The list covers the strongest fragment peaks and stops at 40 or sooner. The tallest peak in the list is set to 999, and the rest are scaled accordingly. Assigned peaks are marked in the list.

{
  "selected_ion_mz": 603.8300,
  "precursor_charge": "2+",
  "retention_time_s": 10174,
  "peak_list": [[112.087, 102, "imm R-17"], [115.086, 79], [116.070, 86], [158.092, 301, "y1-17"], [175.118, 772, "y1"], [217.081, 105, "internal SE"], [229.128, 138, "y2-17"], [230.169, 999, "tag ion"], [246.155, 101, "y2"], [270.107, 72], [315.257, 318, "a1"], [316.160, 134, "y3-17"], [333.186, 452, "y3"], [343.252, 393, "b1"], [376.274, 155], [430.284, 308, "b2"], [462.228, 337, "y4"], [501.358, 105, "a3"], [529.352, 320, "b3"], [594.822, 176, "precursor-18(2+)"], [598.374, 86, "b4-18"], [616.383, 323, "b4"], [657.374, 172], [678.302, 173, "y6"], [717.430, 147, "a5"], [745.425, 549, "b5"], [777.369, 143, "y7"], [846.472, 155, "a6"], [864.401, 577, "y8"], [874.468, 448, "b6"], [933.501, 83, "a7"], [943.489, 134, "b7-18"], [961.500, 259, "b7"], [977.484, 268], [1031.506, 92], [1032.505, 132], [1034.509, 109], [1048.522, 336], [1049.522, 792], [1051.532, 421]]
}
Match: [+229.1629]-LSVSEESAR
Probability: 99%
Elemental formula: C47[13C]4H88N13[15N]O19
Precursor mass error: -0.0 ppm
Matched intensity: 75%
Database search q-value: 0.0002
From protein: Translin-associated factor X-interacting protein 1 N-terminal domain-containing protein (CHLRE_14g627650v5, A0A2K3CYI2)
Protein positions: 228-236
Observed mass: 1205.645 Da
Residues the ladder does not order: none

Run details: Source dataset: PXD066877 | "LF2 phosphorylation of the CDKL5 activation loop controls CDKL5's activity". Biological source: Chlamydomonas reinhardtii. The study asks how the kinase CDKL5 (LF5) is activated by LF2 and how its loss changes cilia in Chlamydomonas. Purified flagella from wild type and lf5 mutant cells, along with CDKL5 mutant and rescued strains, were compared by TMT-labelled proteomics and phosphoproteomics. Each run holds a TMT mix of several strains. Sample conditions: method: TMT 6-plex, Q Exactive Plus. For digestion, trypsin was used. The spectra were recorded with HCD fragmentation.